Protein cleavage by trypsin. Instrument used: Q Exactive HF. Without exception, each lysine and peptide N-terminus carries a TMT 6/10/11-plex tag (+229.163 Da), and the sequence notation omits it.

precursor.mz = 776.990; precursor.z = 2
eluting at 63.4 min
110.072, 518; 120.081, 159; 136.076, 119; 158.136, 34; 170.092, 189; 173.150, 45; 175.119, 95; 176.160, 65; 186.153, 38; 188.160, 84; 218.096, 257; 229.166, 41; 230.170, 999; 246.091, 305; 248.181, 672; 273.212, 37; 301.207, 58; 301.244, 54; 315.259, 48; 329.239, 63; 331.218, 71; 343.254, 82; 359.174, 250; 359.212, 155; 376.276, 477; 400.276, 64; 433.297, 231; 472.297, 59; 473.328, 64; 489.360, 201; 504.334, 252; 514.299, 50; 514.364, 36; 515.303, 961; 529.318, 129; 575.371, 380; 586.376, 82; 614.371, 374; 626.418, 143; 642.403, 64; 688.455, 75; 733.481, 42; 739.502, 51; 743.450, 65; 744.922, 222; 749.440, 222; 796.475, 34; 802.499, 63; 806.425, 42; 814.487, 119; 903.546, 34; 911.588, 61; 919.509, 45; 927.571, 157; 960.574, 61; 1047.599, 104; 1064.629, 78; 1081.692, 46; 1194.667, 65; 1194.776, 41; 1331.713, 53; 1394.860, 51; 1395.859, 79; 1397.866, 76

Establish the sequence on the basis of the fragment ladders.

The precursor at m/z 776.990 with charge 2+ has a neutral mass of 1551.965 Da.

The y series is read from the C-terminus and starts from water plus a proton (19.018):
y1 376.276: +357.258 = K(+229.16)
y2 489.360: +113.084 = L/I
y3 626.418: +137.058 = H
y4 739.502: +113.084 = L/I
y6 911.588: +172.086 = a mass that would fit A + T
y8 1081.692: +170.104 = a mass that would fit A + V, or G + L/I
y9 1194.776: +113.084 = L/I
From the last y ion to the whole peptide (MH+): 358.20 = E with the terminal +229.16

b fragments, read from the N-terminus, starting with one proton (1.007):
b1 359.212: +358.205 = E with the terminal +229.16
b2 472.297: +113.085 = L/I
b3 529.318: +57.021 = G
b4 642.403: +113.085 = L/I
b5 743.450: +101.047 = T
b6 814.487: +71.037 = A
b7 927.571: +113.084 = L/I
b8 1064.629: +137.058 = H
From the last b ion up to MH+ less water: 470.33 = a mass that would fit K(+229.16) + L/I

ELGITALHIK matches; calculated mass 1551.975 Da. Telling L from I takes more than these masses.

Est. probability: 0.99
Ions assigned: tag ion at 230.17, immonium H at 110.07, y1 at 376.28, y2 at 489.36, b7 at 927.57, b1 at 359.21, y3 at 626.42, b3 at 529.32, b6 at 814.49, b8 at 1064.63, a1 at 331.22, b5 at 743.45, b4 at 642.40, y6 at 911.59, b2 at 472.30, y4 at 739.50, y8 at 1081.69, y9 at 1194.78, b6-H2O at 796.48